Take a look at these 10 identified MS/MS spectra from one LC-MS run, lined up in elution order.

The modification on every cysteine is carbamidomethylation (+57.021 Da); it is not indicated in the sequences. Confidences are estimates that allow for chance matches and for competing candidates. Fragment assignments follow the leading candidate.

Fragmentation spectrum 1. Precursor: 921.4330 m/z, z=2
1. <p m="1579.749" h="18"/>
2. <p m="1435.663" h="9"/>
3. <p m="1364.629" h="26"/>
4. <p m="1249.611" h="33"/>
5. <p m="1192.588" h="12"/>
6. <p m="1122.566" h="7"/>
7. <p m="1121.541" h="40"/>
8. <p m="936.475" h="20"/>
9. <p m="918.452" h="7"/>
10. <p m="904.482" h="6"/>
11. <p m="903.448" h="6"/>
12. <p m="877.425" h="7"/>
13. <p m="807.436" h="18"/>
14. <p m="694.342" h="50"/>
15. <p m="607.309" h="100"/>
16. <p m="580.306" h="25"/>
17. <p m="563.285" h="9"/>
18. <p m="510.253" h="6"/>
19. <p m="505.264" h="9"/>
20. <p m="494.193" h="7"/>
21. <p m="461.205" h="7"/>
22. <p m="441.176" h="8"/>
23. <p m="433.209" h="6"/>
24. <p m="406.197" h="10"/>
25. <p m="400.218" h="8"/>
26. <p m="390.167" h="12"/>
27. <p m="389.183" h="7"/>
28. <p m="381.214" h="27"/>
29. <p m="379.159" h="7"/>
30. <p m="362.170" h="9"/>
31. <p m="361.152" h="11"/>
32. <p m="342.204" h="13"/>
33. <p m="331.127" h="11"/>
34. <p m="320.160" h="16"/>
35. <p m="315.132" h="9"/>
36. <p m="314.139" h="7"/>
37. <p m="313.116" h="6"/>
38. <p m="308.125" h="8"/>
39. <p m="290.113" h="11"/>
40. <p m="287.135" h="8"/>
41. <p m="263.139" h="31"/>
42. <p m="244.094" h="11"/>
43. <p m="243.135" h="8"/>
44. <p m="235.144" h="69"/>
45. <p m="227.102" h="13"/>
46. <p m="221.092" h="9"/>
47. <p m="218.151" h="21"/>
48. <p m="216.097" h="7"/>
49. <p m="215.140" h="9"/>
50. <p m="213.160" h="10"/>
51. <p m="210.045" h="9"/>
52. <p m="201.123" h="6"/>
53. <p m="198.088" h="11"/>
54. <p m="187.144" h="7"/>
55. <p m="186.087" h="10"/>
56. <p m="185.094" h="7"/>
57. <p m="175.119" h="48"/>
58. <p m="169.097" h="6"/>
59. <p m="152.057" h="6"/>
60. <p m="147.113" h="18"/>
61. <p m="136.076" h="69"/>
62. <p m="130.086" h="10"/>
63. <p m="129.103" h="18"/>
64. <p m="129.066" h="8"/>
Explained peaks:
mz,ion
147.113,y1
218.151,y2
381.214,y3
510.253,y4
607.309,y5
694.342,y6
807.436,y7
936.475,y8
1121.541,y10
1192.588,y11
1249.611,y12
1364.629,y13
1435.663,y14
1579.749,y16
263.139,b2
320.160,b3
129.103,y1-H2O
130.086,y1-NH3
201.123,y2-NH3
918.452,y8-H2O
389.183,b4-H2O
235.144,a2
129.066,int. GA
185.094,int. SP
186.087,int. GQ
198.088,int. GSA-H2O
215.140,int. EL-CO
216.097,int. GSA
221.092,int. YG
227.102,int. PE
243.135,int. EL
244.094,int. ADG
290.113,int. YGS-H2O
308.125,int. YGS
315.132,int. GQE
331.127,int. GSAD
379.159,int. YGSA
390.167,int. PEY
461.205,int. PEYA
136.076,imm Y
Possible sequences: {"VYGSADGAGQELSPEYAK": "99%"}
Source protein: Reticulocalbin-3 (calu-1, G5EBH7)

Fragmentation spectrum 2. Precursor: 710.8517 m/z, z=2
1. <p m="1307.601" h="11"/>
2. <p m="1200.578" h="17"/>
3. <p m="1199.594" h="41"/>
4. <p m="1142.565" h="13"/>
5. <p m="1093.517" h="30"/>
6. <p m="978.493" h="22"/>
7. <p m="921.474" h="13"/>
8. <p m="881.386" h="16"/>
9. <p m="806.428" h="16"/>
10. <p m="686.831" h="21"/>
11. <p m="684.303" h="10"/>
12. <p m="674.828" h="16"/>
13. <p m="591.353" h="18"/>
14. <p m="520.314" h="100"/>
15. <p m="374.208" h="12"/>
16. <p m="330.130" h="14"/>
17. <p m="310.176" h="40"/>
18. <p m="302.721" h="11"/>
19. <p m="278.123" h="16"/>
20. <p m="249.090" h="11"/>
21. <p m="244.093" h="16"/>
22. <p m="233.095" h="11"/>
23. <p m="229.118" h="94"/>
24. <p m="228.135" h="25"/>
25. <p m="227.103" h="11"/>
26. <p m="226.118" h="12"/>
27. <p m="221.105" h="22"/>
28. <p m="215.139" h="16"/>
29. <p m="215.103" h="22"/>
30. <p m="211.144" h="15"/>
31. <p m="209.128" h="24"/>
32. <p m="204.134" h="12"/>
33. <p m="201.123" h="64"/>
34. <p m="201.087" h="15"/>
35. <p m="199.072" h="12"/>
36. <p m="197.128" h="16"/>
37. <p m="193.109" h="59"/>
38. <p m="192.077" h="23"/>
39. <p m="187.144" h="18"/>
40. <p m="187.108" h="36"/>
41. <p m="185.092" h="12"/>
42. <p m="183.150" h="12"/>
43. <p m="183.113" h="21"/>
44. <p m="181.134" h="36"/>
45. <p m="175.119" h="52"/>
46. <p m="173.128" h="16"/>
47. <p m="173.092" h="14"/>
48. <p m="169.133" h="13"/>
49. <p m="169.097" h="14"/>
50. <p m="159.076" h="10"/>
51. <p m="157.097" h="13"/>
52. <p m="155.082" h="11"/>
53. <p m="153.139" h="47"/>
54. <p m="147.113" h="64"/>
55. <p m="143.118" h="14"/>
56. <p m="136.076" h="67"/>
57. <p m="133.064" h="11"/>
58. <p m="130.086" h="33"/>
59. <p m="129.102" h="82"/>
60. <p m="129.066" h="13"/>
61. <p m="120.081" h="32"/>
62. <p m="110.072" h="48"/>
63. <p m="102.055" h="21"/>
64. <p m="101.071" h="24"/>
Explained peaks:
mz,ion
147.113,y1
310.176,y2
520.314,y4
591.353,y5
806.428,y7
921.474,y8
978.493,y9
1093.517,y10
1307.601,y12
229.118,b2
129.102,y1-H2O
130.086,y1-NH3
201.123,a2
330.130,int. DVN(deam)
374.208,int. PLY
136.076,imm Y
Possible sequences: {"IDVN(deam)GDNTAPLYK": "99%"}
Source protein: Glutathione peroxidase 2 (gpx-2, O62327)

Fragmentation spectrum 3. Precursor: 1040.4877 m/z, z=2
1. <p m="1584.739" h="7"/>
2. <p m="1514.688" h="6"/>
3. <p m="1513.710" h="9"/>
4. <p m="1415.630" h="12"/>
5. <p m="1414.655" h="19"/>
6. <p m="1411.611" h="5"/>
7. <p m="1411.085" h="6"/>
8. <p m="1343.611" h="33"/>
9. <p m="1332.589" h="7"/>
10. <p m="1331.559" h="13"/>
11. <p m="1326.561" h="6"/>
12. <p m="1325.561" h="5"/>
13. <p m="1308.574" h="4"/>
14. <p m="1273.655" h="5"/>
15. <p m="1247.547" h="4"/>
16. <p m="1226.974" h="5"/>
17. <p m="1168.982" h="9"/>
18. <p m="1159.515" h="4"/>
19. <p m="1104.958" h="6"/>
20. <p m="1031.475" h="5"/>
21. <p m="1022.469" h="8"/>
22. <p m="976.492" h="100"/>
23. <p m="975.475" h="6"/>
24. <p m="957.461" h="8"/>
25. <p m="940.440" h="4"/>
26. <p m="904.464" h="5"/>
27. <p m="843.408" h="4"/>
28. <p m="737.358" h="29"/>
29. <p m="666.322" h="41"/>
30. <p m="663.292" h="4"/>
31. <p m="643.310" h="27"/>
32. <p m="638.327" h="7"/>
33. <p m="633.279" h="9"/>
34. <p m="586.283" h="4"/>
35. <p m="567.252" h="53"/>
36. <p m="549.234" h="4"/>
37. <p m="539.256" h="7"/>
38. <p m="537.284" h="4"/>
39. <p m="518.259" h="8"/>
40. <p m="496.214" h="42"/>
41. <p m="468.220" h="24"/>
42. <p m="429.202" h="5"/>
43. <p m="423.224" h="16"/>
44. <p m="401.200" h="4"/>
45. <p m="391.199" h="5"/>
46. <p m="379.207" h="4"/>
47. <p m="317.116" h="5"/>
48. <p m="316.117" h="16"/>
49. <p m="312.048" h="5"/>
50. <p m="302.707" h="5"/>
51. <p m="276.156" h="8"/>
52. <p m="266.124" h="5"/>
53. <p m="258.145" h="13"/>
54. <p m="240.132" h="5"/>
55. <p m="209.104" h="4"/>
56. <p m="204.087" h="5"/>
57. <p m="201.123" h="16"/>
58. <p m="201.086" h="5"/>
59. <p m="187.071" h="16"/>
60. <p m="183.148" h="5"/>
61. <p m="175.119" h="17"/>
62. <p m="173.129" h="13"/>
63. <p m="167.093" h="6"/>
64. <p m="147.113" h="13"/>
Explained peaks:
mz,ion
147.113,y1
276.156,y2
423.224,y3
586.283,y4
643.310,y5
957.461,y8
1159.515,y10
1343.611,y12
1414.655,y13
1513.710,y14
1584.739,y15
940.440,y18++
258.145,y2-H2O
1326.561,y12-NH3
663.292,y12-H2O++
1031.475,precursor-NH3++
266.124,int. GHA
379.207,int. HAVA
Possible sequences: {"GAATGHAVAPSSDNSIGYFEK at M+1": "90%"}
Source protein: ATP synthase F(0) complex subunit B1, mitochondrial (asb-1, Q20053)

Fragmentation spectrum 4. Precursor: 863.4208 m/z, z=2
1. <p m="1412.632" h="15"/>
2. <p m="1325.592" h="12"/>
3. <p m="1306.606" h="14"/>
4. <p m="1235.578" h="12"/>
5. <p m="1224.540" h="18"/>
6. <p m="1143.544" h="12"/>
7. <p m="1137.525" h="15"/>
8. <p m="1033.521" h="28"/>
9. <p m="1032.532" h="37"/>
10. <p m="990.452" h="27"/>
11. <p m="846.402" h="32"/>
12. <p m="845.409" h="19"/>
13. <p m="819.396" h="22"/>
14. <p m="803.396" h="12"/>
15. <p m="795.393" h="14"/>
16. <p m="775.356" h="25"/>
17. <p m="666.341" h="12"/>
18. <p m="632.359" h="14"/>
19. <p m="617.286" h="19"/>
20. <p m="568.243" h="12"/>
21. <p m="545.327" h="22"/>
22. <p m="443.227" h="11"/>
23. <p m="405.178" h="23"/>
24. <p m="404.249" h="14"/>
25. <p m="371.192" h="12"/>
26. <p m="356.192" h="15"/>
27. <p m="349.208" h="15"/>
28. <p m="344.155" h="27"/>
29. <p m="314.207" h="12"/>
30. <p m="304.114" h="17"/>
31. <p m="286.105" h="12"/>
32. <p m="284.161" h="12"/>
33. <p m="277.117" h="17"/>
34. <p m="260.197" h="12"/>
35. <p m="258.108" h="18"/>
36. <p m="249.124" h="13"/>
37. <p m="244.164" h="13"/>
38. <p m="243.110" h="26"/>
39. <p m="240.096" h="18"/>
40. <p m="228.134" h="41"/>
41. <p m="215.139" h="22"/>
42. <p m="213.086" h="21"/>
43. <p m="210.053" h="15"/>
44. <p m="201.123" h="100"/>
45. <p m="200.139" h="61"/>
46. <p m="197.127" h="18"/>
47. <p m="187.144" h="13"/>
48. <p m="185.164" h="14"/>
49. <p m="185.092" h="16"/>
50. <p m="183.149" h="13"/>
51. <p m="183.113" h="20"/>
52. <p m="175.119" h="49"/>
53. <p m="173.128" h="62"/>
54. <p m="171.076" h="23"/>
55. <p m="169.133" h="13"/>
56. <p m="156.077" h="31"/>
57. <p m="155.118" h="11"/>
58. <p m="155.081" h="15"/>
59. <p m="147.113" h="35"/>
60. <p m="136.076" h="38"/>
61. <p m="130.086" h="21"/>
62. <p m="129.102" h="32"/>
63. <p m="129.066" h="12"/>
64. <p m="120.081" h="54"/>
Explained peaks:
mz,ion
156.077,y1
243.110,y2
344.155,y3
443.227,y4
617.286,y6
775.356,y8
990.452,y10
1137.525,y11
1224.540,y12
1325.592,y13
1412.632,y14
201.123,b2
314.207,b3
183.113,b2-H2O
173.128,a2
120.081,imm F
Possible sequences: {"SLLSTSFSQSASSVTSH": "99%"}
Source protein: ABC-type antigen peptide transporter (haf-4, Q9TZD9)

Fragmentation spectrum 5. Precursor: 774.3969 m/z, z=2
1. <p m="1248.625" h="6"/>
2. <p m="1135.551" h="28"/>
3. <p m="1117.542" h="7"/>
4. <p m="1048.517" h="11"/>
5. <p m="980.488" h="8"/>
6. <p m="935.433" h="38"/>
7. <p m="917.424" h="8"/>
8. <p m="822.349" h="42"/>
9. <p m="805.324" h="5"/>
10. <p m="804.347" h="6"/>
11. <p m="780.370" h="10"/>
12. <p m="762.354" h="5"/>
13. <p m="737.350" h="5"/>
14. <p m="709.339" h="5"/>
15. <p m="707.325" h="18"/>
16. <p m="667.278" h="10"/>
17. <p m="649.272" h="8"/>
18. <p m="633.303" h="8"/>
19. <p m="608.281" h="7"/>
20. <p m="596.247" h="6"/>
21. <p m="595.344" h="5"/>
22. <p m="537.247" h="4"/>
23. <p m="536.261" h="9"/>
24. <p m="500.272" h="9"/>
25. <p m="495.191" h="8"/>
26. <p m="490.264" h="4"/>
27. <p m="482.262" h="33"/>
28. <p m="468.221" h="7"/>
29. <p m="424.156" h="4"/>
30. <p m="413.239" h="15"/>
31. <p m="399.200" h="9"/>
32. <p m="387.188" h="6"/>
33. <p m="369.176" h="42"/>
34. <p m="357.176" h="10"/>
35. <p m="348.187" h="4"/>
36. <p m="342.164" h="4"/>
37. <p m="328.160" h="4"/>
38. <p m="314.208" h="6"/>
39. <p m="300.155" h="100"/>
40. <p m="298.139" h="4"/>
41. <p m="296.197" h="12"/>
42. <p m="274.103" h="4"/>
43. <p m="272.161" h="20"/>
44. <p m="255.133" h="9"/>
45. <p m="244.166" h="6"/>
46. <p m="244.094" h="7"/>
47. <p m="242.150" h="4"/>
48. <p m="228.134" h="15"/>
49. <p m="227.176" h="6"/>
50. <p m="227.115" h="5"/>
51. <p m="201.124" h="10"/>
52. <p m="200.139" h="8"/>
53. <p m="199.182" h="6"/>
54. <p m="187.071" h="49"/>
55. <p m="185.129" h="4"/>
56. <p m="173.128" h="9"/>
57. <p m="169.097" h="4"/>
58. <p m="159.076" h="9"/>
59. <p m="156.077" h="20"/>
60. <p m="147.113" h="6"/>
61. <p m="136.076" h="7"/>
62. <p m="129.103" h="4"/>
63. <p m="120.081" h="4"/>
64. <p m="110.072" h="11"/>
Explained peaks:
mz,ion
156.077,y1
227.115,y2
328.160,y3
399.200,y4
536.261,y5
707.325,y7
822.349,y8
935.433,y9
468.221,y9++
1048.517,y10
1135.551,y11
1248.625,y12
187.071,b2
300.155,b3
413.239,b4
500.272,b5
804.347,y8-H2O
805.324,y8-NH3
917.424,y9-H2O
1117.542,y11-H2O
482.262,b5-H2O
595.344,b6-H2O
159.076,a2
272.161,a3
173.128,int. LS-CO
185.129,int. AL
199.182,int. LL-CO
201.124,int. LS
227.176,int. LL
296.197,int. LLS-H2O
314.208,int. LLS
424.156,int. N(deam)GNH
110.072,imm H
Possible sequences: {"DALLSIIN(deam)GNHATAH": "99%"}
Source protein: Annexin (nex-1, G5EEA8)

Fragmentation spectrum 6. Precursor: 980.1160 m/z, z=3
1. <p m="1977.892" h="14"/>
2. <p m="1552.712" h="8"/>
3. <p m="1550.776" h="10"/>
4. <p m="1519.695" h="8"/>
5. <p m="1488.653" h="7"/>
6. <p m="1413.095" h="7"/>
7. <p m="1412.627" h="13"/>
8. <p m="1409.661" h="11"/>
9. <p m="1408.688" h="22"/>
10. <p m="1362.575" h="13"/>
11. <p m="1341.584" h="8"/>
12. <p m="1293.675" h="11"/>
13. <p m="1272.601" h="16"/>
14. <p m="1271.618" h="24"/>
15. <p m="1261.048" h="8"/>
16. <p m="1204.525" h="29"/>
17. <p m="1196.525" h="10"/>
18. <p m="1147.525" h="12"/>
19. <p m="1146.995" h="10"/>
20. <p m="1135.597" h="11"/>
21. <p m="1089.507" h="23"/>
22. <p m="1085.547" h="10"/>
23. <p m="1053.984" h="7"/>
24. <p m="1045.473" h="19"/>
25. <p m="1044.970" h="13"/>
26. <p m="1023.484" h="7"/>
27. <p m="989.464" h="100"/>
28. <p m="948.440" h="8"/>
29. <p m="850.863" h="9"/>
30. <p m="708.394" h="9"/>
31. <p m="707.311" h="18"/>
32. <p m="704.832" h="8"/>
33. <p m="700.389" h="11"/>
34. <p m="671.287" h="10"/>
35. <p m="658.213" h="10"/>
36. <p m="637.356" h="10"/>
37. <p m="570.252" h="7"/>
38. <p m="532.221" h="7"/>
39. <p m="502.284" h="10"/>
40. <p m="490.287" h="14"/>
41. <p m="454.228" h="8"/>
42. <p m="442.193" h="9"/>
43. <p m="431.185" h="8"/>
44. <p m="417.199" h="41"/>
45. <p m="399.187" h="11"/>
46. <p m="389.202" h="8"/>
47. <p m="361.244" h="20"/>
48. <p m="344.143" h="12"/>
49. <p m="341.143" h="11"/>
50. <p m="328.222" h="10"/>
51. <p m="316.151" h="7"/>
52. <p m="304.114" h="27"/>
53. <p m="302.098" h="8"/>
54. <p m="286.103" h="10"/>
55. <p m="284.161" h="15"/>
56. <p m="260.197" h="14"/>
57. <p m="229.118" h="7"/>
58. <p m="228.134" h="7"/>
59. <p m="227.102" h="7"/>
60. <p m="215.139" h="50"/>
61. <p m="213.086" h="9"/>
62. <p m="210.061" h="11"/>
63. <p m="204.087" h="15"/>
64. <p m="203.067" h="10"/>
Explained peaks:
mz,ion
260.197,y2
361.244,y3
490.287,y4
637.356,y5
708.394,y6
1085.547,y9
1271.618,y11
1408.688,y12
704.832,y12++
989.464,y17++
1053.984,y18++
1089.507,y19++
1204.525,y21++
1412.627,y25++
215.139,b2
417.199,b4
1519.695,y13-NH3
1044.970,y18-H2O++
1045.473,y18-NH3++
284.161,b3-H2O
399.187,b4-H2O
389.202,a4
203.067,int. SD
227.102,int. EP
229.118,int. DI
286.103,int. TSD-H2O
302.098,int. DDA
304.114,int. TSD
316.151,int. SDI
344.143,int. DID
442.193,int. PSEQ
570.252,int. PSEQQ
707.311,int. PSEQQH
Possible sequences: {"ITSDIDDAEPSEQQHGETFEAFETLK at M+1": "99%"}
Source protein: SEC7 domain-containing protein (agef-1, G5EFH7)

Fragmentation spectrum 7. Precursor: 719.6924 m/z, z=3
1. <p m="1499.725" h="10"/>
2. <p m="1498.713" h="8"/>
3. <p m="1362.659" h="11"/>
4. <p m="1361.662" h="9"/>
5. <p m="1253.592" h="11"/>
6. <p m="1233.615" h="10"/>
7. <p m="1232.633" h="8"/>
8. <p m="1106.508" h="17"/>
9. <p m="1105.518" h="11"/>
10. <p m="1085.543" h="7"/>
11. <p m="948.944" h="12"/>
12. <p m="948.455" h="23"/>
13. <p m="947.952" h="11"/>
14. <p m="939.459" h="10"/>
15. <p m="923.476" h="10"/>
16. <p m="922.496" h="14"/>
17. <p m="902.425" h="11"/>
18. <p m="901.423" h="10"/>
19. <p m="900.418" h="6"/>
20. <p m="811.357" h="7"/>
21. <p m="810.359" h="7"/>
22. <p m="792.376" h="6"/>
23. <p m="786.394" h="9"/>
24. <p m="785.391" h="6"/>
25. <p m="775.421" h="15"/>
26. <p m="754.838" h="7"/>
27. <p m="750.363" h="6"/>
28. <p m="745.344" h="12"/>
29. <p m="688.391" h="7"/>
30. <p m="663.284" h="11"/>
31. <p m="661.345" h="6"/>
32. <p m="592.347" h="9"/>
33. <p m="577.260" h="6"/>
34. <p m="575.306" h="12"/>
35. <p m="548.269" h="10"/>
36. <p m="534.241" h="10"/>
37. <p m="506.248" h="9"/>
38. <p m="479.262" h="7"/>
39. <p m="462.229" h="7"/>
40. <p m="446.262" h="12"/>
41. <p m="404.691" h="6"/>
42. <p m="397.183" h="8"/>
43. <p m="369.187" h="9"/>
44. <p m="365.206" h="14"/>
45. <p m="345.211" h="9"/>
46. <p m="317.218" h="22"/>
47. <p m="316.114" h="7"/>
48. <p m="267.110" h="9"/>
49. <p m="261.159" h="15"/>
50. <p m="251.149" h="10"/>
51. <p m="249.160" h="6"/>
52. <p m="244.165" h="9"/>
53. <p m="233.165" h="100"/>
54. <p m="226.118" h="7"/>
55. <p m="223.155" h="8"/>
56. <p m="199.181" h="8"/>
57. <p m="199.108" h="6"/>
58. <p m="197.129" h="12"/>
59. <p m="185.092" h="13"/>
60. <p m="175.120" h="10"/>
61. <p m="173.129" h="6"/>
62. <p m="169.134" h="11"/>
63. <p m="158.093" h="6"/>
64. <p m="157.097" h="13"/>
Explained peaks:
mz,ion
317.218,y3
446.262,y4
575.306,y5
688.391,y6
775.421,y7
922.496,y8
1085.543,y9
1232.633,y10
1361.662,y11
1498.713,y12
947.952,y16++
261.159,b2
462.229,b8++
233.165,a2
316.114,int. EEG
397.183,int. GTTH
948.455,y16++ iso1
1362.659,y11 iso1
1499.725,y12 iso1
Possible sequences: {"FIGTTHHEFYFSIEEGIK at M+2": "99%"}
Source protein: Asparagine synthetase [glutamine-hydrolyzing] (asns-2, Q21463)

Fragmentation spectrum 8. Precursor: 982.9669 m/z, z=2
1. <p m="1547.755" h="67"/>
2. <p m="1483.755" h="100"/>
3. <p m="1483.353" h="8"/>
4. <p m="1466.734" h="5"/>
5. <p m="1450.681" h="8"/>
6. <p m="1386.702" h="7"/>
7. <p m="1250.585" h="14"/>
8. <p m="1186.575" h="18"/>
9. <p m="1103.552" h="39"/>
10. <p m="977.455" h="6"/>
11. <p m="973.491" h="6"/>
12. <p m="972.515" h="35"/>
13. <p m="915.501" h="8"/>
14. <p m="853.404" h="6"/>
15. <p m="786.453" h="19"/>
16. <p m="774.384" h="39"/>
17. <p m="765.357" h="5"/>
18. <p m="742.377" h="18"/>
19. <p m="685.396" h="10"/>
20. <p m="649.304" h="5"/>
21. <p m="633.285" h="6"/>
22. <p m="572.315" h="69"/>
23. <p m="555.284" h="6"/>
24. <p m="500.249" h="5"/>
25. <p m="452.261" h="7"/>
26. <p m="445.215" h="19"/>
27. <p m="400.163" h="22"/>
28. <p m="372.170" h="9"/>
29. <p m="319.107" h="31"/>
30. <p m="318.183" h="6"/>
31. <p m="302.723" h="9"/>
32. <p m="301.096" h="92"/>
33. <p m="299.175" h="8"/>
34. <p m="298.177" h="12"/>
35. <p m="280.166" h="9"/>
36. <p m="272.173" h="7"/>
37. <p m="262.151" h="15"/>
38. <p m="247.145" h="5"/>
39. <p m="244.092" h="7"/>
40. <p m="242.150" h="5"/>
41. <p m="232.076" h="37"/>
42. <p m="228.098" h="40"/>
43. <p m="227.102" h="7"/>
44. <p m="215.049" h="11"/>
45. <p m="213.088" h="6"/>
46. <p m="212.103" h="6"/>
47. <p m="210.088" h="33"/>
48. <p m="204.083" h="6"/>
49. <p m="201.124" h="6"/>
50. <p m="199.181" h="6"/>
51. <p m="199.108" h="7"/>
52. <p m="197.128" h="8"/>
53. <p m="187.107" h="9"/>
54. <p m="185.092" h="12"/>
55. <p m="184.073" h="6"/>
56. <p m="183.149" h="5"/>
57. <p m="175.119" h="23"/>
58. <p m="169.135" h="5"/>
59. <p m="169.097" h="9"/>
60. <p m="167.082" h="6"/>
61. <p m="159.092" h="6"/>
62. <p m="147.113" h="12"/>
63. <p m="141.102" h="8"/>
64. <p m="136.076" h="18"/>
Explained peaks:
mz,ion
175.119,y1
262.151,y2
572.315,y5
685.396,y6
786.453,y7
915.501,y8
972.515,y9
1103.552,y10
1250.585,y11
1547.755,y14
774.384,y14++
232.076,b2
319.107,b3
555.284,y5-NH3
1386.702,y13-CH4SO
1483.755,y14-CH4SO
742.377,y14-CH4SO++
301.096,b3-H2O
400.163,b4-H2O
204.083,a2
167.082,int. PS-H2O
169.097,int. SV-H2O
169.135,int. VP-CO
185.092,int. PS
187.107,int. SV
197.128,int. VP
201.124,int. SL
212.103,int. PN
280.166,int. PSL-H2O
298.177,int. PSL
445.215,int. PSLM(ox)
Possible sequences: {"ACSVPSLM(ox)MGETLPNVSR": "99%"}
Source protein: Probable methylmalonate-semialdehyde/malonate-semialdehyde dehydrogenase [acylating], mitochondrial (alh-8, P52713)

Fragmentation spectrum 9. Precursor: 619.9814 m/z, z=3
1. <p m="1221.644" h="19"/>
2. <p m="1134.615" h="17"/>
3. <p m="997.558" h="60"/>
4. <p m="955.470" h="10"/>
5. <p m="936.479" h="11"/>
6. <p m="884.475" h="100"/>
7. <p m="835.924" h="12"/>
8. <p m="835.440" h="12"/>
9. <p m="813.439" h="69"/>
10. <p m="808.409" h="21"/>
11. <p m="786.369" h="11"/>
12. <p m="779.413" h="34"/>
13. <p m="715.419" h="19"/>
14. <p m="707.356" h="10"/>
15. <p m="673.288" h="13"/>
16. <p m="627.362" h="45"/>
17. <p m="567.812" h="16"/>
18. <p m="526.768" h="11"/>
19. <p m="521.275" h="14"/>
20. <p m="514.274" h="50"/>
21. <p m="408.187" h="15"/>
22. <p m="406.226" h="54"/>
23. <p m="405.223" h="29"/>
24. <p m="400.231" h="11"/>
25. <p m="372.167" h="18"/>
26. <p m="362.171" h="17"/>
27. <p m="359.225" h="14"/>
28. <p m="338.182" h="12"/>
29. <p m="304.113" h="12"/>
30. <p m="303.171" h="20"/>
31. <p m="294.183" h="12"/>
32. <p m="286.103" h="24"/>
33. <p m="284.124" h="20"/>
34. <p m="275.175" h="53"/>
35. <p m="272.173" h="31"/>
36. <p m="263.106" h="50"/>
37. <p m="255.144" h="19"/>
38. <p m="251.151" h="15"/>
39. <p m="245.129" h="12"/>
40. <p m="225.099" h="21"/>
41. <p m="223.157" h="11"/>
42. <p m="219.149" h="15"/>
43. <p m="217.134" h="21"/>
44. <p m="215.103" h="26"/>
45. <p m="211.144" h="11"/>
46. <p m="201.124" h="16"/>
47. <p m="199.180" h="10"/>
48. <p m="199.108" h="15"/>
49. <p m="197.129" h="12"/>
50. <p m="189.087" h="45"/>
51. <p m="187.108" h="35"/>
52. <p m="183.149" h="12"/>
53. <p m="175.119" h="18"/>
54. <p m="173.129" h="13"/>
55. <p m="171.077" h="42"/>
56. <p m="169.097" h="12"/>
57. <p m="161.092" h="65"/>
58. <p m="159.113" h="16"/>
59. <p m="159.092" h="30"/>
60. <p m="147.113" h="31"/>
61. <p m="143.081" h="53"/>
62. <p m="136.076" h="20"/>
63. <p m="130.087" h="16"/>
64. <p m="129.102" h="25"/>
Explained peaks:
mz,ion
175.119,y1
272.173,y2
400.231,y3
514.274,y4
627.362,y5
813.439,y6
884.475,y7
997.558,y8
1134.615,y9
567.812,y9++
1221.644,y10
189.087,b2
304.113,b3
255.144,y2-NH3
171.077,b2-H2O
286.103,b3-H2O
161.092,a2
159.113,int. SV-CO
169.097,int. SV-H2O
187.108,int. SV
223.157,int. HL-CO
225.099,int. SH
251.151,int. HL
338.182,int. SHL
372.167,int. FSH
159.092,imm W
Possible sequences: {"STDSVFSHLAWINQPR": "99%"}
Source protein: Peroxiredoxin prdx-2 (prdx-2, A0A0K3AUJ9)

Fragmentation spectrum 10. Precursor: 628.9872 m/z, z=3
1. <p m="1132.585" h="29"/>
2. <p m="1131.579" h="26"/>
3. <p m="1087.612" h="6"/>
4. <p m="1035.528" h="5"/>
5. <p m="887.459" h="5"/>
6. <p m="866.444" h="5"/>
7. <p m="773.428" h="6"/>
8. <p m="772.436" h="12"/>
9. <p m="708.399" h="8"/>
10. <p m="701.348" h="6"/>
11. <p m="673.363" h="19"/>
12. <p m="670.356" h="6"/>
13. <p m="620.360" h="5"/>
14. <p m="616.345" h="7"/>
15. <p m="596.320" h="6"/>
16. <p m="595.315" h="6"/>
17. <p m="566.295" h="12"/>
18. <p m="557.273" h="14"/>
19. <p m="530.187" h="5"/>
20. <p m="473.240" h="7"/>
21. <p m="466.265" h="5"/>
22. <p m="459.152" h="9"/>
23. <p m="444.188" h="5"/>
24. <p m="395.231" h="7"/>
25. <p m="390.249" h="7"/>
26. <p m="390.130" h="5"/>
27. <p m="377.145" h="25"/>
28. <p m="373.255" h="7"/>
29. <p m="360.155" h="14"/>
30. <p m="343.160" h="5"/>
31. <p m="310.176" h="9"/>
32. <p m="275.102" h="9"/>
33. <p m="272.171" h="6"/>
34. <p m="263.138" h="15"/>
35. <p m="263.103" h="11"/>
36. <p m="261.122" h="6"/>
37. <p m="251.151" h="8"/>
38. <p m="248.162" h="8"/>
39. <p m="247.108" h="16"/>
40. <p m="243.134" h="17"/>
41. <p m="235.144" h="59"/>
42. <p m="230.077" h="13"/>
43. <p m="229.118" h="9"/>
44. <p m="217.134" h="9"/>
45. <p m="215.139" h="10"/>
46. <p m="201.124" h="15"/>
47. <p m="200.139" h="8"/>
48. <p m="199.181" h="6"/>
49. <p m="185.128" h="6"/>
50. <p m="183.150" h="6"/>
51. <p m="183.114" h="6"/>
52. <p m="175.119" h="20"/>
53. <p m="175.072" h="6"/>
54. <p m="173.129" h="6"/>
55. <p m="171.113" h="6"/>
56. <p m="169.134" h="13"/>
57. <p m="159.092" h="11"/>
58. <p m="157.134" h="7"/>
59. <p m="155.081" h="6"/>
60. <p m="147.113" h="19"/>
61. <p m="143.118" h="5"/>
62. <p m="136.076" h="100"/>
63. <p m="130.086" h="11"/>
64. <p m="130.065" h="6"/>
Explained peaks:
mz,ion
147.113,y1
390.249,y3
616.345,y5
673.363,y6
772.436,y7
887.459,y8
1131.579,y10
566.295,y10++
263.138,b2
130.086,y1-NH3
235.144,a2
343.160,int. DNL
360.155,int. PFD
377.145,int. FDN
473.240,int. LPFD
136.076,imm Y
1132.585,y10 iso1
Possible sequences: {"YVFDNLPFDVGPESRK at M+2": "99%"}
Source protein: Acyltransferase 3 domain-containing protein (CELE_ZK899.2, Q23660)

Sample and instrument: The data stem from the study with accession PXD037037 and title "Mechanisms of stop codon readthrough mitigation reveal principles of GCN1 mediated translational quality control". Species in the dataset: Caenorhabditis elegans and Homo sapiens. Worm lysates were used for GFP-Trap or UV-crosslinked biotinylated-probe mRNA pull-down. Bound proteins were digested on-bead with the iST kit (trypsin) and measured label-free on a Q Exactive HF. Proteins were proteolysed with trypsin. Fragmentation: HCD; instrument: Q Exactive HF.